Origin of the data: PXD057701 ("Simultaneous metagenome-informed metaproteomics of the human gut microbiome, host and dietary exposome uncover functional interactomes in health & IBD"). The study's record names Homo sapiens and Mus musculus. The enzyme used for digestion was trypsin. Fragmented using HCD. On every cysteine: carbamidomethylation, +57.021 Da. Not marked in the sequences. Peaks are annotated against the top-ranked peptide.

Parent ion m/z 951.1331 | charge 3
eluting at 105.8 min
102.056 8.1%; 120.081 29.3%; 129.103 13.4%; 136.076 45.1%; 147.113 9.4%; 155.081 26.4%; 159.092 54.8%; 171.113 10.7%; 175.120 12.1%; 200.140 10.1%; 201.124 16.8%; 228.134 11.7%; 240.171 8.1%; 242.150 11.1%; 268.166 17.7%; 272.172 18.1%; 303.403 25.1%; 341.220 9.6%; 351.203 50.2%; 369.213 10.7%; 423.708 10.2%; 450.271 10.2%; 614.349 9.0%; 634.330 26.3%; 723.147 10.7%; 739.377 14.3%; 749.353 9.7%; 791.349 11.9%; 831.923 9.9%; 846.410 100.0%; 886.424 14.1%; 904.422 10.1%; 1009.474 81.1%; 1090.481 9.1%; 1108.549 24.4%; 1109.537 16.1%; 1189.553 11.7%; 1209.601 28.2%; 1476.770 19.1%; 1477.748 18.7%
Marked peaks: a(1) at 102.056; immonium F at 120.081; immonium Y at 136.076; int. PG at 155.081; immonium W at 159.092; int. IG at 171.113; y(1) at 175.120; int. SL at 201.124; int. PGL at 268.166; y(2) at 272.172; int. PGLT at 369.213; y(7)^2 at 423.708; y(5) at 634.330; y(6) at 749.353; b(8) at 791.349; y(14)^2 at 831.923; y(7) at 846.410; b(9)-18 at 886.424; b(9) at 904.422; y(8) at 1009.474; b(11) at 1090.481; y(9) at 1108.549; b(12) at 1189.553; y(10) at 1209.601; y(13) at 1476.770
ID: ESDGTTSLIGEVWPGLTVYPDFTNPR
Probability: 99%
Not ruled out: none in contention
Modified residues: none; Theoretical neutral mass: 2850.3712 Da; Mass error: +2.2 ppm; Share of listed intensity explained: 73%; Protein match: Sucrase-isomaltase, intestinal (Sis, F8VQM5)